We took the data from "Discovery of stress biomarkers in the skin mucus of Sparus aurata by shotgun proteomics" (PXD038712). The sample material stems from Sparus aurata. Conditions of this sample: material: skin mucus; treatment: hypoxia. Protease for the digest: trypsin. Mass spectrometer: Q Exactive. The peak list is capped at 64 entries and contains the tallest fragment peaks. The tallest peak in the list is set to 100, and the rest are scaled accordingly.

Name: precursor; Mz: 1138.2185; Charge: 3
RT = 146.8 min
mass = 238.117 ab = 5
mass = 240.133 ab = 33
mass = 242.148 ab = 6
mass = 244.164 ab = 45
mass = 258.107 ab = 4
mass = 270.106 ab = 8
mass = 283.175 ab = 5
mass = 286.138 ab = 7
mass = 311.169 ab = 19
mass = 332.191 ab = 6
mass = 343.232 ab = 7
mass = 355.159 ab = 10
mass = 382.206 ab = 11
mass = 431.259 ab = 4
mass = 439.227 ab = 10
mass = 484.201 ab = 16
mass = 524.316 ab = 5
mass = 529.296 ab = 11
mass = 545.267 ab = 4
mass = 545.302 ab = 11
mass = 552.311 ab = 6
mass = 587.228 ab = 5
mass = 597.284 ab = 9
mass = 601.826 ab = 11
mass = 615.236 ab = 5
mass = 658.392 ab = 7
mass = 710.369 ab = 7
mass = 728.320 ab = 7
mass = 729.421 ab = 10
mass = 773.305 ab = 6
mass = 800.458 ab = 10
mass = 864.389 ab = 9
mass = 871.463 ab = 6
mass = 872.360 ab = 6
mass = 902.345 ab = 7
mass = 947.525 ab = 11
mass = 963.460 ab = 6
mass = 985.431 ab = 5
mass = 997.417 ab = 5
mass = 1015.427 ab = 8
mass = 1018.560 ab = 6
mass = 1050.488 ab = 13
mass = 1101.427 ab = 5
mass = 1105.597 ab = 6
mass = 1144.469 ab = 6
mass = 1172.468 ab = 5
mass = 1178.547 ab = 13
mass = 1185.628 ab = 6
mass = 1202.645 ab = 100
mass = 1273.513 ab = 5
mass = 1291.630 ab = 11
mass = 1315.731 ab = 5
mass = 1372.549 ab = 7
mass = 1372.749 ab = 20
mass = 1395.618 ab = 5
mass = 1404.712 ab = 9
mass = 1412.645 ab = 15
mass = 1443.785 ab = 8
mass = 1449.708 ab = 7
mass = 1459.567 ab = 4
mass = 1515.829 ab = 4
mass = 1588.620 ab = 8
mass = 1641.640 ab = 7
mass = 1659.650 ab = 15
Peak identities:
- y2, 244.164
- b3, 286.138
- y3, 343.232
- int(PEQ), 355.159
- int(PEQE), 484.201
- int(PEQEI), 597.284
- int(PEQEIL), 710.369
- y7, 864.389
- b8, 872.360
- y8, 963.460
- b9, 985.431
- y9, 1050.488
- y10, 1178.547
- y11, 1291.630
- b13-NH3, 1395.618
- y12, 1404.712
- b13, 1412.645
Candidate: GEVVDENEIAENLPEQEILIQSVC(+57.02)ETMVPK
Reliability: 0.90
PTMs: carbamidomethylation on C24
Formula: C145H238N36O54S2
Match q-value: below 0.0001
Protein match: Cytoplasmic dynein 1 heavy chain 1 (DYNC1H1, A0A671V6I0)
Likely also present: DTAPDSWELEEDAEAPAAAAGLPSAFAALNVNAK, 3+, precursor 1138.21. Ions: y3 332.191, y4 431.259, y5 545.302, b6 587.228, y7 729.421, b7 773.305, y8 800.458, b8 902.345, y9 947.525, b9 1015.427, y10 1018.560, y11 1105.597, b10 1144.469, y12 1202.645, b11 1273.513, y13 1315.731, y14 1372.749, y15 1443.785, b13 1459.567, b14 1588.620, b15 1659.650